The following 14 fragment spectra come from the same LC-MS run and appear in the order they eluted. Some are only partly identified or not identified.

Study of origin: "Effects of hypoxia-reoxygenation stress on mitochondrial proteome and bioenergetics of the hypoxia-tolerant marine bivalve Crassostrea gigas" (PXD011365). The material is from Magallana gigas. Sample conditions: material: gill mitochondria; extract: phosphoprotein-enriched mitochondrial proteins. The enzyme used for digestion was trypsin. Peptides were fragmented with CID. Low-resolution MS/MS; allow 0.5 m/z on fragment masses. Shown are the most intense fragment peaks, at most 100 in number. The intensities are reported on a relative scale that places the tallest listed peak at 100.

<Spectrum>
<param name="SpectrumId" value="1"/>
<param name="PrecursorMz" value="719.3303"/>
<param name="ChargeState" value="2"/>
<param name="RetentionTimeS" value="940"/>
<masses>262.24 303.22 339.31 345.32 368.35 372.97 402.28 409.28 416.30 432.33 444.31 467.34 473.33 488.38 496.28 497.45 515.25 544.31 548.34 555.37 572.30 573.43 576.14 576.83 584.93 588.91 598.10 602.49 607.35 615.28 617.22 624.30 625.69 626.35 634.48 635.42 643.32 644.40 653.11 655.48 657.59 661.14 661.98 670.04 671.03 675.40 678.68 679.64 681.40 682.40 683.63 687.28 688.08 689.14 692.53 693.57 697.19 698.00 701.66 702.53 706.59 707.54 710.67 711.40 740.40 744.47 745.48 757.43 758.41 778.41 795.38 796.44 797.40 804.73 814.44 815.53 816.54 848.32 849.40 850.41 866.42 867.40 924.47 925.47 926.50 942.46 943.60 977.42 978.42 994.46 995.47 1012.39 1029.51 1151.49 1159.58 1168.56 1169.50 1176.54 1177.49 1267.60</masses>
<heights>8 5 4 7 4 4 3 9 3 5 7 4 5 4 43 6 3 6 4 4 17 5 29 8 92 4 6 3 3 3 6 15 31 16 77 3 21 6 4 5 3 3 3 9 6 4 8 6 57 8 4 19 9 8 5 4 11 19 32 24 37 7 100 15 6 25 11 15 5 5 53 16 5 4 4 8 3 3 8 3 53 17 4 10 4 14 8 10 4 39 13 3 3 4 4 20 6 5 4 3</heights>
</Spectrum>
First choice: VAVC[Propionamide]QANGQSM[Oxidation]SR (prob. 90%)
Chemical formula: C55H96N20O21S2
Precursor mass error: -2.8 ppm
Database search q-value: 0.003
Species: Magallana gigas
Ion assignments: {"y2": 262.24, "y3": 409.28, "a4": 416.30, "b4": 444.31, "y4": 496.28, "y4 M+1": 497.45, "a5": 544.31, "b5-NH3": 555.37, "b5": 572.30, "b5 M+1": 573.43, "y10(2+)": 584.93, "y5-NH3": 607.35, "y5": 624.30, "b6-NH3": 626.35, "y11(2+)": 634.48, "b6": 643.32, "b6 M+1": 644.40, "y12(2+)": 670.04, "y6": 681.40, "y6 M+1": 682.40, "prec-H2O(2+)": 710.67, "b7-NH3": 740.40, "b7": 757.43, "b7 M+1": 758.41, "y7-NH3": 778.41, "y7": 795.38, "b8": 814.44, "y8-H2O": 848.32, "y8-NH3": 849.40, "y8-NH3 M+1": 850.41, "y8": 866.42, "y8 M+1": 867.40, "b9-H2O": 924.47, "b9-NH3": 925.47, "b9-NH3 M+1": 926.50, "b9": 942.46, "b9 M+1": 943.60, "y9-NH3": 977.42, "y9-NH3 M+1": 978.42, "y9": 994.46, "y9 M+1": 995.47, "b10-NH3": 1012.39, "b10": 1029.51, "y10-NH3": 1151.49, "b11-NH3": 1159.58, "y10": 1168.56, "y10 M+1": 1169.50, "b11": 1176.54, "b11 M+1": 1177.49, "y11": 1267.60}

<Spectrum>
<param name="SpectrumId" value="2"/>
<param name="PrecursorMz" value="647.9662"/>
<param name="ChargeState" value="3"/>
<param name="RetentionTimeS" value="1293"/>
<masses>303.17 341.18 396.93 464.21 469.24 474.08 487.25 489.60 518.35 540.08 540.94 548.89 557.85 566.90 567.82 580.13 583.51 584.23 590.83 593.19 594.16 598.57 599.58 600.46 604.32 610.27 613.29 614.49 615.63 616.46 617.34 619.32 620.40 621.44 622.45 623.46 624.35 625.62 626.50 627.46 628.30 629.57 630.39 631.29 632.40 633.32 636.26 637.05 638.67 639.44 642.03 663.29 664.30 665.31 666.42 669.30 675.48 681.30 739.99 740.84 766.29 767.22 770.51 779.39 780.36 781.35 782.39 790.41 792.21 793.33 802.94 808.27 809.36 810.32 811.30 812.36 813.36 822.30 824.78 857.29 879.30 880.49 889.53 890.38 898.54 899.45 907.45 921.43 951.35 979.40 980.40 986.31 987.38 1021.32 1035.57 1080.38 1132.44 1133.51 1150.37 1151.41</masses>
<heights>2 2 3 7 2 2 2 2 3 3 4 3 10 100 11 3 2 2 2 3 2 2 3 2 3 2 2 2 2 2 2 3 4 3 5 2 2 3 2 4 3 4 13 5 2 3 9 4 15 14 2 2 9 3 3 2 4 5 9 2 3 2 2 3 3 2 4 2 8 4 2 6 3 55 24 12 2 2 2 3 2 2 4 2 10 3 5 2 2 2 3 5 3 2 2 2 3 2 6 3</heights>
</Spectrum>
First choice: no peptide assigned

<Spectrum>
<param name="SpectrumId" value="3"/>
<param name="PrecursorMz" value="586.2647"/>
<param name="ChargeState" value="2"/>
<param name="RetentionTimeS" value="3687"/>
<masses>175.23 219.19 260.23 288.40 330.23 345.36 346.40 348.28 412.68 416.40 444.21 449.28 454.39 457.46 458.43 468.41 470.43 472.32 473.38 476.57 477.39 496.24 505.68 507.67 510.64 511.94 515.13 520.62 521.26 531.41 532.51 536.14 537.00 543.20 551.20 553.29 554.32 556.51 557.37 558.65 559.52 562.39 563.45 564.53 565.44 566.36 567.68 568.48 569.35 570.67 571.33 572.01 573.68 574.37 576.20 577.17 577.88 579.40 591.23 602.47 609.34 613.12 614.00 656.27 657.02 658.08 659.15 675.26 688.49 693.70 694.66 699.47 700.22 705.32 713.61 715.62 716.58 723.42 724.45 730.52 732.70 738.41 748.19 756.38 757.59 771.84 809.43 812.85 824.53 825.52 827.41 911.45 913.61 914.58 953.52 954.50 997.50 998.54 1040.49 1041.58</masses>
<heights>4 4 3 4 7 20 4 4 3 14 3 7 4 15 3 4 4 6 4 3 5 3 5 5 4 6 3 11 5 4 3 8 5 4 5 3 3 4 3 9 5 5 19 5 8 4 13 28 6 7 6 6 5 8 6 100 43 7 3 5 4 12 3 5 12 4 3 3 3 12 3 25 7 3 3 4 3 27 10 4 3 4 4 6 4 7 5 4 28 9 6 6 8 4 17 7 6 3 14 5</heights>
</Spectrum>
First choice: unidentified

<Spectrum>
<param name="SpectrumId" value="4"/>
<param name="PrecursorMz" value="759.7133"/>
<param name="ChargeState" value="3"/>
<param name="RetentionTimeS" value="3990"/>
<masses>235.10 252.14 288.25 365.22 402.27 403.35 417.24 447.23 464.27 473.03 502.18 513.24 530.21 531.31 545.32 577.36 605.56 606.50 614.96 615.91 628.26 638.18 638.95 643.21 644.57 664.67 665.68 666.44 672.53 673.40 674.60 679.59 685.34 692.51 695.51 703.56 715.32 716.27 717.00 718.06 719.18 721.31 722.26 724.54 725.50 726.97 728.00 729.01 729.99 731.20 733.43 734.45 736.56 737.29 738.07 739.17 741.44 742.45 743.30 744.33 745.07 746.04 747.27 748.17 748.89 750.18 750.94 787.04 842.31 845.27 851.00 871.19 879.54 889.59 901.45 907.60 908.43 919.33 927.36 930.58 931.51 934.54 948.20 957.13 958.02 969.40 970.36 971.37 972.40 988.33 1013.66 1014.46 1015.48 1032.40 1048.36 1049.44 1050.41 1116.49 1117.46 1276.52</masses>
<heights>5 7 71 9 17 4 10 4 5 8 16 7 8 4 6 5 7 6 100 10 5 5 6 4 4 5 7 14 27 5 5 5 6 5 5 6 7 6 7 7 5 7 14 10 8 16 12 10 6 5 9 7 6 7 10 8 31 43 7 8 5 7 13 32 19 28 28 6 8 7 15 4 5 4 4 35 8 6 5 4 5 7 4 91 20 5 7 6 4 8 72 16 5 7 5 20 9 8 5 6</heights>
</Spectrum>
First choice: NHIVIQNDN[Deamidated]NRLSPEDIER (prob. 95%)
Chemical formula: C94H153N31O35
Precursor mass error: +1.6 ppm
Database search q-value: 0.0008
Ion assignments: {"b2-NH3": 235.10, "b2": 252.14, "b3": 365.22, "y3": 417.24, "b4": 464.27, "b5": 577.36, "y10(2+)": 614.96, "y11(2+)": 672.53, "b12(2+)": 717.00, "y13(2+)": 787.04, "y7": 845.27, "y14(2+)": 851.00, "y15(2+)": 907.60, "b8": 934.54, "y16(2+)": 957.13, "y17(2+)": 1013.66, "b9": 1049.44, "b9 M+1": 1050.41}

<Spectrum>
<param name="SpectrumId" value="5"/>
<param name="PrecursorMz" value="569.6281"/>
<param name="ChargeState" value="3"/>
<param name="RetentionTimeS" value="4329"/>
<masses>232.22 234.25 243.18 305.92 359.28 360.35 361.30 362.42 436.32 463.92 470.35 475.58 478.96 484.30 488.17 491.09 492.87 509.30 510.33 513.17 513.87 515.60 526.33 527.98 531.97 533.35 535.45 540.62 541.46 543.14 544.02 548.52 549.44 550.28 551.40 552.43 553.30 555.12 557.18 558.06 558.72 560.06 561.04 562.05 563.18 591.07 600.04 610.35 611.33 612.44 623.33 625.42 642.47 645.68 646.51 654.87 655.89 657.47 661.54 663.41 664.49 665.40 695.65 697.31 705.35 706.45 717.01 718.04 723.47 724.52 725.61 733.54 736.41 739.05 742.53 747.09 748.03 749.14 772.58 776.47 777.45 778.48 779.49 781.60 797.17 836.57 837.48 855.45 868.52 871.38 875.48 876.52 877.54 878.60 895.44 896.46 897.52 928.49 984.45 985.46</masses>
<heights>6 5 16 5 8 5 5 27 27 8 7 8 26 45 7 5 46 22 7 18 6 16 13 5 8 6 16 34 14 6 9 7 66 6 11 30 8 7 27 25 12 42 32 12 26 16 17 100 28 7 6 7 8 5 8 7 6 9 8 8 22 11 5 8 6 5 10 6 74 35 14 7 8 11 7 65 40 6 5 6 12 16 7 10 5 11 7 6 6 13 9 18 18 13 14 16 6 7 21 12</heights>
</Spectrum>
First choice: [Carbamidomethyl]-GKLDGNNDLITFSQK (prob. 80%)
Ion assignments: {"b2": 243.18, "y6(2+) or y3": 362.42, "b8(2+)": 436.32, "b9(2+)": 492.87, "y4": 509.30, "y9(2+)": 533.35, "b10(2+)": 549.44, "b11(2+)": 600.04, "y5": 610.35, "y5 M+1": 611.33, "b6": 642.47, "b12-H2O(2+)": 664.49, "b13(2+)": 717.01, "y6": 723.47, "y6 M+1": 724.52, "y7": 836.57, "y7 M+1": 837.48, "b8": 871.38, "b9": 984.45, "b9 M+1": 985.46}

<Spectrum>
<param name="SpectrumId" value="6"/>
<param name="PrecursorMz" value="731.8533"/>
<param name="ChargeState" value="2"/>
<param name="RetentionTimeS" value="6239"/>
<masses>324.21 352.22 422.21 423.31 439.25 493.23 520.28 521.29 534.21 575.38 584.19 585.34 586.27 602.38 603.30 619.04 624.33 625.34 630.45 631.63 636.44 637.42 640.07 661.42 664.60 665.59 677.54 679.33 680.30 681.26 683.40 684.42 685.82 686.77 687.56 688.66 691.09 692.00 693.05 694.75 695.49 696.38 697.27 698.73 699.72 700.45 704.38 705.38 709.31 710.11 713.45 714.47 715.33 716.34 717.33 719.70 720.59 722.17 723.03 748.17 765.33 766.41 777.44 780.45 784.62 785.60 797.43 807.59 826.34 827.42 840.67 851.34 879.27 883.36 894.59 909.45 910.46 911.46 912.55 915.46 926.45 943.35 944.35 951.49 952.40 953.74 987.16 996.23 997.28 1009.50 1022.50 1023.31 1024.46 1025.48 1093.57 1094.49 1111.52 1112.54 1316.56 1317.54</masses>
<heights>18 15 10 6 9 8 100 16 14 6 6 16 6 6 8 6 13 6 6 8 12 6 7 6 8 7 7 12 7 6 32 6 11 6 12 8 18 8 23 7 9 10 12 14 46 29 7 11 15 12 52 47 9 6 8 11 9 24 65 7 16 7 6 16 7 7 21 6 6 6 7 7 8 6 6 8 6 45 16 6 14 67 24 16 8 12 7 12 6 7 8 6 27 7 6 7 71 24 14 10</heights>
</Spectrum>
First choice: [Carbamidomethyl]-M[Oxidation]FSLNNYPYIK (prob. 70%)
Ion assignments: {"a2": 324.21, "b2": 352.22, "b3": 439.25, "y4": 520.28, "y4 M+1": 521.29, "b4-H2O": 534.21, "y5": 683.40, "y5 M+1": 684.42, "prec-H2O(2+)": 723.03, "b6 or y6-NH3": 780.45, "y6": 797.43, "y7": 911.46, "y7 M+1": 912.55, "b7-NH3": 926.45, "b7": 943.35, "b7 M+1": 944.35, "b8-H2O": 1022.50, "b8-H2O M+1": 1023.31, "y8": 1024.46, "y8 M+1": 1025.48, "y9-H2O": 1093.57, "y9-NH3": 1094.49, "y9": 1111.52, "y9 M+1": 1112.54, "b10": 1316.56, "b10 M+1": 1317.54}

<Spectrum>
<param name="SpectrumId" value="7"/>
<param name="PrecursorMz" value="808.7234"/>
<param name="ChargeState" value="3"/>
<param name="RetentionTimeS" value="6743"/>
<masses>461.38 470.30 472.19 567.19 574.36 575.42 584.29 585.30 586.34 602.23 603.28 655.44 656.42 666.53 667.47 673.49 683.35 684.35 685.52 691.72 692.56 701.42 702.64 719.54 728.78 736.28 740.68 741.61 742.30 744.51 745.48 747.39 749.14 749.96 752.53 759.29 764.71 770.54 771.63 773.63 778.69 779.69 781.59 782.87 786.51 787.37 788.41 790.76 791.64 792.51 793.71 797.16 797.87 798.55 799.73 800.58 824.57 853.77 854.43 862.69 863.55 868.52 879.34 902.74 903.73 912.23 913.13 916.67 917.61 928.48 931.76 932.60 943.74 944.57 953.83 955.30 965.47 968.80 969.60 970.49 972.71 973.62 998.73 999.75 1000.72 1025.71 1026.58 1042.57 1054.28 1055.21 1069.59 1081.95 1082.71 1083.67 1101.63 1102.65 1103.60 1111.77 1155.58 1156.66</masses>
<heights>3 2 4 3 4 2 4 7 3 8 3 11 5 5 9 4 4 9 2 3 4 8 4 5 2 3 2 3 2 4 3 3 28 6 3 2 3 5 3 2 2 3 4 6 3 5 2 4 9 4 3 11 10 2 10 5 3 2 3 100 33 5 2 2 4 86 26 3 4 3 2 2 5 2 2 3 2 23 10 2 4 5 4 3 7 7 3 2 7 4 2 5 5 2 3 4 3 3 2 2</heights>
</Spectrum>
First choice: DSN[Deamidated]GNLVNINNADIQADPFVHR (prob. 90%) or DSNGN[Deamidated]LVNINNADIQADPFVHR (prob. 5%)
Chemical formula: C102H158N32O37
Precursor mass error: +0.7 ppm
Ion assignments, taking the likeliest candidate: {"b6": 602.23, "b6 M+1": 603.28, "y5": 655.44, "y5 M+1": 656.42, "b7-NH3 or y18(3+)": 684.35, "b7": 701.42, "y13(2+)": 749.14, "y15(2+)": 862.69, "y16(2+)": 912.23, "b9": 928.48, "y17(2+)": 968.80, "y8": 969.60, "y8 M+1": 970.49, "b10": 1042.57, "y9": 1082.71, "y9 M+1": 1083.67, "b11": 1156.66}

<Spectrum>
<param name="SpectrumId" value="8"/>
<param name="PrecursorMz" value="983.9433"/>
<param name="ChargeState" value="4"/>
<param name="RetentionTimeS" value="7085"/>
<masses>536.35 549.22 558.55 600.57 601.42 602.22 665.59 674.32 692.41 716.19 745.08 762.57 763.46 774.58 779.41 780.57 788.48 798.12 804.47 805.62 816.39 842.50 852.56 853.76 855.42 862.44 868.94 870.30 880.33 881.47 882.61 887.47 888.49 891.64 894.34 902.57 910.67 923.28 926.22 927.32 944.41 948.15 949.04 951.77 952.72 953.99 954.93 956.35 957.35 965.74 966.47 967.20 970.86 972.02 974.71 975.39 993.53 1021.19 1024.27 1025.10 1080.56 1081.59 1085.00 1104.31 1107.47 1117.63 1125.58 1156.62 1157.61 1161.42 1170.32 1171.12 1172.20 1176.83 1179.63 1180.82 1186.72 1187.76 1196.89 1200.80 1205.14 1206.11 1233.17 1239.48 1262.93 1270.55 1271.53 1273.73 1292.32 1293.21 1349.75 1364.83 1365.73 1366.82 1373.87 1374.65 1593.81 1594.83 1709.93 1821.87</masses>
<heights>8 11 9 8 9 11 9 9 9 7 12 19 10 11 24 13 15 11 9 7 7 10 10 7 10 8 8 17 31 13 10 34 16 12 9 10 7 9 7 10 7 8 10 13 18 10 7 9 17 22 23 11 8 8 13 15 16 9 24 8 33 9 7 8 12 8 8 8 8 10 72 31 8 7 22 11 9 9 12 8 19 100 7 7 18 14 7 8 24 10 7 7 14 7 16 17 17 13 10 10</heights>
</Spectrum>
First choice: QQLAEGFLGNGAYDEPSNENNC[Carbamidomethyl]PGVNYLTSQC[Carbamidomethyl]SVAK via the M+1 peak (prob. 75%) or QQLAEGFLGN[Deamidated]GAYDEPSNENNC[Carbamidomethyl]PGVNYLTSQC[Carbamidomethyl]SVAK (prob. 5%)
Ion assignments, taking the likeliest candidate: {"y6-H2O": 674.32, "y6": 692.41, "y14(2+)": 762.57, "y7": 779.41, "y7 M+1": 780.57, "y15(2+)": 842.50, "y8-H2O": 862.44, "y8": 880.33, "y8 M+1": 881.47, "b8": 887.47, "b8 M+1": 888.49, "b9": 944.41, "y9": 993.53, "y18(2+)": 1021.19, "y10": 1156.62, "y21(2+)": 1170.32, "b12": 1186.72, "b22(2+)": 1205.14, "y11": 1270.55, "y11 M+1": 1271.53, "y23(2+)": 1292.32, "b13": 1349.75, "y24-H2O(2+)": 1364.83, "y24(2+)": 1373.87, "b15": 1593.81, "b15 M+1": 1594.83}

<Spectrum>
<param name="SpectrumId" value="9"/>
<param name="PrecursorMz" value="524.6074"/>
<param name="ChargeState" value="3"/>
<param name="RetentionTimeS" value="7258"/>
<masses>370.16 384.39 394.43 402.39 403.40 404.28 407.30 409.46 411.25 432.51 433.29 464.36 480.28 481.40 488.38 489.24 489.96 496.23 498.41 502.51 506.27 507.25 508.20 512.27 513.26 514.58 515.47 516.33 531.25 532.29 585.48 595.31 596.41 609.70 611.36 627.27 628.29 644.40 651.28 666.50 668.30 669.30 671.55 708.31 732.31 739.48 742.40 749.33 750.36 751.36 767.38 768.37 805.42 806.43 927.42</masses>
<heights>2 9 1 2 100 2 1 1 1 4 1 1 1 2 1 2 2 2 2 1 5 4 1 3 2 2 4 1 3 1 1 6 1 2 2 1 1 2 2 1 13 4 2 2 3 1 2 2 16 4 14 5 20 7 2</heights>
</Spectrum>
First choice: YSNFVGVPIYLN[Deamidated]GK (prob. 95%)
Chemical formula: C75H110N16O21
Precursor mass error: -1.8 ppm
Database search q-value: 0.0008
Ion assignments: {"b7(2+)": 384.39, "y7(2+)": 403.40, "y9(2+)": 481.40, "b9(2+)": 489.24, "b4": 512.27, "y5": 595.31, "y5 M+1": 596.41, "b5": 611.36, "b6-NH3": 651.28, "b6": 668.30, "b6 M+1": 669.30, "b7-H2O": 749.33, "b7-NH3": 750.36, "b7-NH3 M+1": 751.36, "b7": 767.38, "b7 M+1": 768.37, "y7": 805.42, "y7 M+1": 806.43}

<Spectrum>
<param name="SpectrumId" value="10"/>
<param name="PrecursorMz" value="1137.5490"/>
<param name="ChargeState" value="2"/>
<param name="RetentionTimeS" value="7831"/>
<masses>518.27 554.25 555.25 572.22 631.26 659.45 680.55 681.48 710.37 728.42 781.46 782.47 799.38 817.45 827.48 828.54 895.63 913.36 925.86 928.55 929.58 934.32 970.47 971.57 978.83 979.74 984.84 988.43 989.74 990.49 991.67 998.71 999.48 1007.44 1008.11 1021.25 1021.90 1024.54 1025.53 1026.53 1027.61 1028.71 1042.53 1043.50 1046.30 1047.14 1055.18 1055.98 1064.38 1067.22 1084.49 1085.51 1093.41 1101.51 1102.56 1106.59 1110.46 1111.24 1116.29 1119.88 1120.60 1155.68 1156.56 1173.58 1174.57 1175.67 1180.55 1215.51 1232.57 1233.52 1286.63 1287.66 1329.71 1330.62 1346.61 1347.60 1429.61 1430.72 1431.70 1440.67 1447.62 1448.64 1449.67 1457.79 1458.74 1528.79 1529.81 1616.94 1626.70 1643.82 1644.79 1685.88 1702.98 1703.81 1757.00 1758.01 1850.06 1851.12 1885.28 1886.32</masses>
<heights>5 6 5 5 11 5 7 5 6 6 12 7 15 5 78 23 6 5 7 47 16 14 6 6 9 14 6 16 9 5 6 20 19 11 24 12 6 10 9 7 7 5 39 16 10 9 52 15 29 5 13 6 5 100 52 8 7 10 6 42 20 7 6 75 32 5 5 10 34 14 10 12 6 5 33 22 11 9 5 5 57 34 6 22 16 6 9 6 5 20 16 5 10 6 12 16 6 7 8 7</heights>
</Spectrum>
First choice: no confident match

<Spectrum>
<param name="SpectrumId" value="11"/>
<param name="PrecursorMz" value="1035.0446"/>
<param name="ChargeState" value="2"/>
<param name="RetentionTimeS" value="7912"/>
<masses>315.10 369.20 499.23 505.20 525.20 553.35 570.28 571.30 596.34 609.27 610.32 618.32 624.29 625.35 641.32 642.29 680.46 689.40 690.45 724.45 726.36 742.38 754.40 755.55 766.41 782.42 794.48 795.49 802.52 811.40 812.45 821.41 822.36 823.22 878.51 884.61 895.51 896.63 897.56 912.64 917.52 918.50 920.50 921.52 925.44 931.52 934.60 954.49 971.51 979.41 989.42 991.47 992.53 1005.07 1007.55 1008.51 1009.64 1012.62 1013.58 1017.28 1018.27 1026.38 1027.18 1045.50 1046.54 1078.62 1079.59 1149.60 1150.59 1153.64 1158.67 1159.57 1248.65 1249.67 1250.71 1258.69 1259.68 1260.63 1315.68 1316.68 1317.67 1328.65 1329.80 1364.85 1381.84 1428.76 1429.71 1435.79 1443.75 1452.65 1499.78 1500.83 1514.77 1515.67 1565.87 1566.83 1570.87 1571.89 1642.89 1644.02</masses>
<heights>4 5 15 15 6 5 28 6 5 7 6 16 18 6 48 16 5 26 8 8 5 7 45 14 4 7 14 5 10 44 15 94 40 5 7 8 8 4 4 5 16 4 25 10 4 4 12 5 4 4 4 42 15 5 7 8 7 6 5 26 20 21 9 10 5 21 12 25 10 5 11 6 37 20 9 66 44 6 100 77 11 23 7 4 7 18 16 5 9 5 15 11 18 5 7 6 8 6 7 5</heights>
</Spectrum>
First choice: [Carbamidomethyl]-C[Carbamidomethyl]PALAAIGPAVAVPDYASLR (prob. 70%)
Ion assignments: {"b2": 315.10, "b4": 499.23, "b5": 570.28, "b5 M+1": 571.30, "y5": 609.27, "b6-NH3": 624.29, "b6-NH3 M+1": 625.35, "b6": 641.32, "b6 M+1": 642.29, "y6": 724.45, "a7": 726.36, "b7": 754.40, "b7 M+1": 755.55, "b8": 811.40, "b8 M+1": 812.45, "y7": 821.41, "y7 M+1": 822.36, "y19-H2O(2+)": 917.52, "y8": 920.50, "y8 M+1": 921.52, "b10": 979.41, "y9": 991.47, "y9 M+1": 992.53, "b11": 1078.62, "b11 M+1": 1079.59, "b12": 1149.60, "b12 M+1": 1150.59, "b13": 1248.65, "b13 M+1": 1249.67, "y12": 1258.69, "y12 M+1": 1259.68, "y13": 1315.68, "y13 M+1": 1316.68, "y14": 1428.76, "y14 M+1": 1429.71, "y15": 1499.78, "y15 M+1": 1500.83, "y16": 1570.87, "y16 M+1": 1571.89}

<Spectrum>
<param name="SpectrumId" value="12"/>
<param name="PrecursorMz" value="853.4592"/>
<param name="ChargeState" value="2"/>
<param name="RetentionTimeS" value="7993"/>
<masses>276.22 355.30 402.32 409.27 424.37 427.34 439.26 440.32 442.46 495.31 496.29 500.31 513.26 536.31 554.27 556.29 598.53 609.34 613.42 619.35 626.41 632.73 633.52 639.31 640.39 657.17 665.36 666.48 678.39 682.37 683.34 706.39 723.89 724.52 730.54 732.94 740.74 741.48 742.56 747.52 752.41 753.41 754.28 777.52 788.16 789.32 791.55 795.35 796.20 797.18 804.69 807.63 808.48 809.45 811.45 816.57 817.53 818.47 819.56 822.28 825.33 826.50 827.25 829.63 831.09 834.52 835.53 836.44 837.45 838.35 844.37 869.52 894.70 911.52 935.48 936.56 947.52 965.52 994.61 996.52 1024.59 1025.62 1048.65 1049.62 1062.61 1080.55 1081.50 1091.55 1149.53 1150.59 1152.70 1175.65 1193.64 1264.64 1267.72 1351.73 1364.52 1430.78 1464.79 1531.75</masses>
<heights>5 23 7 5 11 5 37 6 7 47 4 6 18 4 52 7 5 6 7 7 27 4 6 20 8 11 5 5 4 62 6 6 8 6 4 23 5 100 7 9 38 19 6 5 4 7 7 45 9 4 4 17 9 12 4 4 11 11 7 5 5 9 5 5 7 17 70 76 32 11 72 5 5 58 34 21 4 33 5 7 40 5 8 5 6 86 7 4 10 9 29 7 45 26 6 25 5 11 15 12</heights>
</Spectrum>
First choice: [Carbamidomethyl]-IALSAIDLGLQDYTR (prob. 70%)
Ion assignments: {"y2": 276.22, "b3": 355.30, "b4-H2O": 424.37, "y3": 439.26, "y3 M+1": 440.32, "b5-H2O": 495.31, "b5": 513.26, "y4-H2O": 536.31, "y4": 554.27, "b6": 626.41, "y5-NH3": 665.36, "y5": 682.37, "y5 M+1": 683.34, "y13-H2O(2+)": 723.89, "y13(2+)": 732.94, "b7": 741.48, "b7 M+1": 742.56, "y6": 795.35, "y6 M+1": 796.20, "a8": 826.50, "y7-H2O": 834.52, "b8-H2O": 836.44, "b8-H2O M+1": 837.45, "prec-H2O(2+)": 844.37, "b9": 911.52, "y8-H2O": 947.52, "y8": 965.52, "b10": 1024.59, "b10 M+1": 1025.62, "y9-H2O": 1062.61, "y9": 1080.55, "y9 M+1": 1081.50, "b11": 1152.70, "y10-H2O": 1175.65, "y10": 1193.64, "y11": 1264.64, "b12": 1267.72, "y12": 1351.73, "b13": 1430.78, "y13": 1464.79, "b14": 1531.75}

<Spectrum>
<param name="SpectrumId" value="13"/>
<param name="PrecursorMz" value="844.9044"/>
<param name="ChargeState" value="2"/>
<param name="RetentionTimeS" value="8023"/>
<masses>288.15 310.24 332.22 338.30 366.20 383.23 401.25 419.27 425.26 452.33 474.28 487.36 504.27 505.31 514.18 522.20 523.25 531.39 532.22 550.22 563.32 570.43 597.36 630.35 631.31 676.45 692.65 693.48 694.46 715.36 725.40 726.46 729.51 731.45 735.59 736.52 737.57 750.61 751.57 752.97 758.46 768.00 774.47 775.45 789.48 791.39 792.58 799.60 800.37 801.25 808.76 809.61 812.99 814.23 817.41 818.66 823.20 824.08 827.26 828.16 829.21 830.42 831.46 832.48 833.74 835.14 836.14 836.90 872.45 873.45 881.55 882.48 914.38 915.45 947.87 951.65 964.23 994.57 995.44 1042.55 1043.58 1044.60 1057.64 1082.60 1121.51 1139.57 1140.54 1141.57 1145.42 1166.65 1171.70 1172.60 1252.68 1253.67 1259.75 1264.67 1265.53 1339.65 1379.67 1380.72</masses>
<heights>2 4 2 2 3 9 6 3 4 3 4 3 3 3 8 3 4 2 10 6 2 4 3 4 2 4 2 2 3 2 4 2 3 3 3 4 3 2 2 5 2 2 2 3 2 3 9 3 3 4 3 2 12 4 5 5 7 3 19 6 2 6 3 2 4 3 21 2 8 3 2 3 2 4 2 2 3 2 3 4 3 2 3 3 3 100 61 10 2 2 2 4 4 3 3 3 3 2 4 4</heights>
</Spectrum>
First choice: MSMSLPGLFQATN[Deamidated]YK (prob. 98%)
Chemical formula: C75H117N17O23S2
Precursor mass error: -0.4 ppm
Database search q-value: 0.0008
Ion assignments: {"y2": 310.24, "b3-H2O": 332.22, "y3": 425.26, "b5-H2O": 532.22, "b5": 550.22, "y5": 597.36, "y6": 725.40, "y6 M+1": 726.46, "b8": 817.41, "prec-H2O(2+)": 836.14, "y7": 872.45, "y7 M+1": 873.45, "y9": 1042.55, "y10": 1139.57, "y10 M+1": 1140.54, "y11": 1252.68, "y11 M+1": 1253.67, "b12": 1264.67, "b12 M+1": 1265.53, "y12": 1339.65, "b13": 1379.67, "b13 M+1": 1380.72}

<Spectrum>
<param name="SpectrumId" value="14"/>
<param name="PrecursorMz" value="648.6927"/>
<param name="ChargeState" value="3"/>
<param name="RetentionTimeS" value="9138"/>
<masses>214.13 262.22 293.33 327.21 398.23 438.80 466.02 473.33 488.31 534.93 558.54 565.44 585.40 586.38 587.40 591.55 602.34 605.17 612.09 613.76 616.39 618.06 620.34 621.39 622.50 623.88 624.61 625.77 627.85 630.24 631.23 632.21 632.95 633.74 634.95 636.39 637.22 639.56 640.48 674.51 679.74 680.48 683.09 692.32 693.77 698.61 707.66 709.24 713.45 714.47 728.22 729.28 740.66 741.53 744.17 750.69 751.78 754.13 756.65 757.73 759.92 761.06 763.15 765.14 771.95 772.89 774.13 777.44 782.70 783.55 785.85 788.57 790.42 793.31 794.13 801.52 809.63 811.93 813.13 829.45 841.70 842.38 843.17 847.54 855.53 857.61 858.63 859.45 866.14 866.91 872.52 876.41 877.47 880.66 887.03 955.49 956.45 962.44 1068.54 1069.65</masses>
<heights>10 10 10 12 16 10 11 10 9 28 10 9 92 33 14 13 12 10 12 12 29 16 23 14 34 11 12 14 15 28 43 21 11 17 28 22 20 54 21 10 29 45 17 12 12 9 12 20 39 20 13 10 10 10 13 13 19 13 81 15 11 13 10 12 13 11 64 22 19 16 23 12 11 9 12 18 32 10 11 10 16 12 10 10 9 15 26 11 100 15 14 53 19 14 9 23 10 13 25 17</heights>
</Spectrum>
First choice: [Carbamidomethyl]-GVLAPLTMDIYQPILSR (prob. 70%)
Ion assignments: {"b2": 214.13, "y2": 262.22, "b3": 327.21, "b4": 398.23, "y4": 488.31, "b10(2+)": 534.93, "y5": 585.40, "y5 M+1": 586.38, "b11(2+)": 616.39, "b12(2+)": 680.48, "y6": 713.45, "y6 M+1": 714.47, "y13(2+)": 774.13, "y14(2+)": 809.63, "y15(2+)": 866.14, "y7": 876.41, "y7 M+1": 877.47, "b9": 955.49, "b9 M+1": 956.45, "b10": 1068.54, "b10 M+1": 1069.65}